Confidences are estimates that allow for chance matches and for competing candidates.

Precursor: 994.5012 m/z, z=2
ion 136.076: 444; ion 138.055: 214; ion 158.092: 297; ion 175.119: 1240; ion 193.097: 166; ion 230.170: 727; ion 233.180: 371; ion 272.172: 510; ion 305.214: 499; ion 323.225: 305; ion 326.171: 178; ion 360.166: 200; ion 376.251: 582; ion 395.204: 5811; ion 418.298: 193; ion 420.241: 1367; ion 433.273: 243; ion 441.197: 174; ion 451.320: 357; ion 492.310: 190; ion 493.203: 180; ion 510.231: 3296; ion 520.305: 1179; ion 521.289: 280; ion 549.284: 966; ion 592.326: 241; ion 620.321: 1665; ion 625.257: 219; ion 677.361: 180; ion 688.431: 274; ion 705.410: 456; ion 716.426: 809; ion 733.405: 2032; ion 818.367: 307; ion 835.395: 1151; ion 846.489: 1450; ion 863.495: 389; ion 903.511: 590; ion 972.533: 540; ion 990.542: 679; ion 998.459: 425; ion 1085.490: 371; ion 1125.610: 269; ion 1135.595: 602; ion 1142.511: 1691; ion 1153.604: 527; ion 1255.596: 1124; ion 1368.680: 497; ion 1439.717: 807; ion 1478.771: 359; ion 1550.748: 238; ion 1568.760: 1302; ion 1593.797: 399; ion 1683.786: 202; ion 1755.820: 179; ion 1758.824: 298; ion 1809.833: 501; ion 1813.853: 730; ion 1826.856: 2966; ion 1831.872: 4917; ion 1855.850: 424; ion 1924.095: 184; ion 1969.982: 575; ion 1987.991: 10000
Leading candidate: [TMTpro]-DEALLGSYPIDDGYR - confident, 99%
Modifications: a TMTpro tag on the N-terminus
Elemental formula: C82[13C]7H135N19[15N]2O30
Calculated monoisotopic mass: 1986.9859 Da
Backbone bonds with an ion: 12 of 14
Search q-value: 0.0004
Taxon: Python bivittatus
Measured neutral mass: 1986.988 Da
Matched peaks: 1987.99 [precursor] | 395.20 [y3] | 510.23 [y4] | 733.41 [b4] | 1142.51 [y10] | 620.32 [b3] | 846.49 [b5] | 420.24 [b1] | 1568.76 [y14] | 175.12 [y1] | 835.40 [y7] | 1255.60 [y11] | 549.28 [b2] | 1439.72 [y13] | 990.54 [b7] | 1135.60 [b8-H2O] | 903.51 [b6] | 972.53 [b7-H2O] | 1153.60 [b8] | 305.21 [whole tag] | 1368.68 [y12] | 705.41 [a4] | 136.08 [imm. Y] | 998.46 [y8] | 1593.80 [b12] | 1085.49 [y9] | 1478.77 [b11] | 818.37 [y7-NH3] | 158.09 [y1-NH3] | 521.29 [a2] | 1125.61 [a8] | 592.33 [a3] | 1550.75 [y14-H2O] | 625.26 [y5] | 493.20 [y4-NH3] | 326.17 [internal PID] | 441.20 [internal PIDD]

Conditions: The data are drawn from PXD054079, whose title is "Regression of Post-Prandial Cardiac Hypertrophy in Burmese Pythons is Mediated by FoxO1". The sample under study is from Python bivittatus. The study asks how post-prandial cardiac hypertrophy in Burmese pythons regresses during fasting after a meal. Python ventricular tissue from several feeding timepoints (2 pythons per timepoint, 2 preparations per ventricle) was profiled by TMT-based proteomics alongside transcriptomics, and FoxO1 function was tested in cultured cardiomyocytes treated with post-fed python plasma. Proteins were digested with trypsin. Instrument for these spectra: Q Exactive HF-X. Charge deconvolution was applied to those fragments whose charge was readable.